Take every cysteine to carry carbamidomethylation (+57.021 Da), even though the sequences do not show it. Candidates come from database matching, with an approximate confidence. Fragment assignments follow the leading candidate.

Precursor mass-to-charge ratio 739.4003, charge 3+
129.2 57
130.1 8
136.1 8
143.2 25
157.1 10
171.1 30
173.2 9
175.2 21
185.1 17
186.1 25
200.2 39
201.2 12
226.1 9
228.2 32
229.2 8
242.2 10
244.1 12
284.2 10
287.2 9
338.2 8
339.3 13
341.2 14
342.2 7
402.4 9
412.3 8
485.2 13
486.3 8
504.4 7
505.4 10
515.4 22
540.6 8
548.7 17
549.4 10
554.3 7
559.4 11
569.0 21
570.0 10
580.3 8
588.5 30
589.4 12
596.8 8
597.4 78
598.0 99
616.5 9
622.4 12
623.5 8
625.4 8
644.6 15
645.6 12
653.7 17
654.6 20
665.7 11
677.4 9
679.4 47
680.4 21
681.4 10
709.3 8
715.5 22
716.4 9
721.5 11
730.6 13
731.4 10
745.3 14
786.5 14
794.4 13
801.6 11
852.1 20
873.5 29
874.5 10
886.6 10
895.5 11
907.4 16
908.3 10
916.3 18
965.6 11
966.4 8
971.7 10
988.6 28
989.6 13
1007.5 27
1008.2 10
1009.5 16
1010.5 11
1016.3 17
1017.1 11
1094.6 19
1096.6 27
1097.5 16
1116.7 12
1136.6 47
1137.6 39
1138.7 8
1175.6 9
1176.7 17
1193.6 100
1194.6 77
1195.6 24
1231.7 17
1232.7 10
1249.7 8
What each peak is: 597.4 -> b6-H2O, 873.5 -> y9, 988.6 -> y10, 186.1 -> b2, 515.4 -> y5, 715.5 -> y7, 175.2 -> y1, 916.3 -> y18(2+), 1231.7 -> y12, 1016.3 -> y20(2+), 786.5 -> y8, 989.6 -> y10 13C, 1116.7 -> y11, 801.6 -> y16(2+), 874.5 -> y9 13C, 157.1 -> y1-H2O, 1232.7 -> y12 13C, 173.2 -> y3(2+), 616.5 -> y12(2+), 716.4 -> y7 13C, 287.2 -> b3, 402.4 -> y4
Proposed peptide: GKTVQTISAVDKDSAAELGGLR
Certainty: almost certain, 99%
Modifications: none
Monoisotopic mass: 2215.1808 Da
Error: -0.8 ppm
Backbone bonds with an ion: 14 of 21
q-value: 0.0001
Protein: PDZ domain-containing protein (A0A913X7D8)
Protein positions: 51-72
Organism: Exaiptasia diaphana

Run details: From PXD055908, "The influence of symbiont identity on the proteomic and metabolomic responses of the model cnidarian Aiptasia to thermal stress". Sampled organism(s): Exaiptasia diaphana. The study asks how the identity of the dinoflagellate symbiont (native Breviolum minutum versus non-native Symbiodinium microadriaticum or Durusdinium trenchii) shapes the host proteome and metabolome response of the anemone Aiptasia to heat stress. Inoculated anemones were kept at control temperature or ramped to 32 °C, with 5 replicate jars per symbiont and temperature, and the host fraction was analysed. Sample details: material: host tissue fraction (symbionts removed). Cleavage enzyme: trypsin. Instrument used: Orbitrap Fusion Lumos. Fragmentation used: HCD. Fragments were measured at unit resolution, so match them within 0.5 m/z.